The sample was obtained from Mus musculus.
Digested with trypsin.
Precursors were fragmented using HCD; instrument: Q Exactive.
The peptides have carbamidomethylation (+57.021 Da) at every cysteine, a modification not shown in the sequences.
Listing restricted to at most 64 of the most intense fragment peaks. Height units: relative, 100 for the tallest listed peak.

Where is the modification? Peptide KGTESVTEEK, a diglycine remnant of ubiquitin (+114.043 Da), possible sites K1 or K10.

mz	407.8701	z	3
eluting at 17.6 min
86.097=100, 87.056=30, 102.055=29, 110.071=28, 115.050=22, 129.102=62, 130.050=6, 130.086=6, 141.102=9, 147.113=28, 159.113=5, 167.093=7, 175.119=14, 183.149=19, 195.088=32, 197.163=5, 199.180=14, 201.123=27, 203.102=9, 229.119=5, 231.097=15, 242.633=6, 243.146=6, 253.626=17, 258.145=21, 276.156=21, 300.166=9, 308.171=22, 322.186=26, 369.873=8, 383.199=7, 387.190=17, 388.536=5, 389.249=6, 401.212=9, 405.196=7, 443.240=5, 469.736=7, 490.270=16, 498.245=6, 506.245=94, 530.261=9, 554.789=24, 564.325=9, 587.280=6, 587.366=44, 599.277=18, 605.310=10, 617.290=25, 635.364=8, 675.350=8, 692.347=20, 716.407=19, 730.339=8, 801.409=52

The modification is located at K1, i.e. K[GG]GTESVTEEK. A modification at K1 accounts for y1 at 147.113, y4 at 506.245 and b5 at 617.290, whereas one at K10 does not.

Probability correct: 99%
Identified fragments: {"Imm-E": 102.055, "y1-H2O": 129.102, "y1-NH3": 130.086, "y1": 147.113, "y3^2+": 203.102, "y4^2+": 253.626, "y2-H2O": 258.145, "y2": 276.156, "b2": 300.166, "b3-H2O": 383.199, "y3-H2O": 387.190, "b3": 401.212, "y3": 405.196, "y4": 506.245, "b4": 530.261, "b5-H2O": 599.277, "y5": 605.310, "b5": 617.290, "y6": 692.347}